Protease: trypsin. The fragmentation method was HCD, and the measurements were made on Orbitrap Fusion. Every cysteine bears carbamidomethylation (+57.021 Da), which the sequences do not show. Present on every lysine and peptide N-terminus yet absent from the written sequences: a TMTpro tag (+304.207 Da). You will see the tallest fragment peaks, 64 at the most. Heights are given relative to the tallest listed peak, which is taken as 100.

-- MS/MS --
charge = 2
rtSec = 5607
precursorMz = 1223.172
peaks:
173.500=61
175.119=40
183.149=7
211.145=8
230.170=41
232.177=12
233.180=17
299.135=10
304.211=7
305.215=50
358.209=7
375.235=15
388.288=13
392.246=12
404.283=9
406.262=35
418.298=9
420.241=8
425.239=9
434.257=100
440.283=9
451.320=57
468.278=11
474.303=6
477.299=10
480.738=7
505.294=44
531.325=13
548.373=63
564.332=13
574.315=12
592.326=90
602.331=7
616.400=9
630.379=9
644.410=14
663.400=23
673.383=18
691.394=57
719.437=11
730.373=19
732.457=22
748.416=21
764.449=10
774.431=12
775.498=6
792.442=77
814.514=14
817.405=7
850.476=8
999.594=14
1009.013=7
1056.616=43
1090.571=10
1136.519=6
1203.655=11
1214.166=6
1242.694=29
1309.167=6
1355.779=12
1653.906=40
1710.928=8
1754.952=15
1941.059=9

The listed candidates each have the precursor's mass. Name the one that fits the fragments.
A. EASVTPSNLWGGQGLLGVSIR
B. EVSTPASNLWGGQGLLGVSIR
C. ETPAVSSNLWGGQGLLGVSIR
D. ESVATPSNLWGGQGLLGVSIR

A; EASVTPSNLWGGQGLLGVSIR. Count the b and y ions that match: 20 for A, 13 for B, 13 for C and 17 for D.

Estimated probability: 0.99
Annotated peaks: y1 = 175.119, y3 = 375.235, y4 = 474.303, y5 = 531.325, y6 = 644.410, y8 = 814.514, y10 = 999.594, y11 = 1056.616, y12 = 1242.694, y13 = 1355.779, y16 = 1653.906, y17 = 1754.952, y19 = 1941.059, b1 = 434.257, b2 = 505.294, b3 = 592.326, b4 = 691.394, b5 = 792.442, b8 = 1090.571, b9 = 1203.655, y3-NH3 = 358.209, b3-H2O = 574.315, b4-H2O = 673.383, b5-H2O = 774.431, a1 = 406.262, a2 = 477.299, a3 = 564.332, a4 = 663.400, a5 = 764.449, parent-H2O^2 = 1214.166, int(PSN) = 299.135, intact tag = 305.215